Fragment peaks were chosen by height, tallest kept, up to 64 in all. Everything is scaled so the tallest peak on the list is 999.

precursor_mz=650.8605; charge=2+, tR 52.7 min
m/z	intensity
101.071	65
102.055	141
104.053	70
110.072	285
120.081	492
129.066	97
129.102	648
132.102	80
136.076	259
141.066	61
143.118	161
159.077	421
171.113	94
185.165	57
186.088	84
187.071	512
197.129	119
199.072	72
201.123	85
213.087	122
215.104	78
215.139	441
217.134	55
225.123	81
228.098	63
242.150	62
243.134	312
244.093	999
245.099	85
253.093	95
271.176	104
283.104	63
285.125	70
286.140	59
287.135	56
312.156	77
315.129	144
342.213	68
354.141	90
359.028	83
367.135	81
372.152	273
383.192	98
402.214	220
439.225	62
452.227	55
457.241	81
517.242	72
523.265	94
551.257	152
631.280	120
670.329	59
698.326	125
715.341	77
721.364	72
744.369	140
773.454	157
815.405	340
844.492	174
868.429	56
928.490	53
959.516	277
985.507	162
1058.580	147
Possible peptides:
- ELVDASERVGLL 90%
PTMs: none
Molecular formula: C56H97N15O20
Precursor error: +2.3 ppm
Matched intensity: 18%
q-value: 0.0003
Neutral mass: 1299.706 Da
Order not shown by the fragments: E1-L2, S6-L11
Labelled peaks:
a2	215.139
b2	243.134
y9	959.516
y8	844.492
y7	773.454
y10	1058.580
a1	102.055
b2-H2O	225.123
y1	132.102
b4-H2O	439.225

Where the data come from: The sample was taken from Siniperca chuatsi. The study profiles the peptidome of Chouguiyu, a traditional fermented mandarin fish, after 0, 4 and 8 days of fermentation, with three samples per time point. It aims to identify ACE inhibitory peptides, their precursor proteins, and the microbes whose proteases may form them. Sample conditions: material: fermented fish (Chouguiyu); treatment: spontaneous fermentation; time: 8 days fermentation; extract: peptide extract (0.01 M HCl, ethanol deproteinised). The peptides were analyzed without enzymatic digestion. Instrument: Q Exactive HF; fragmentation: HCD.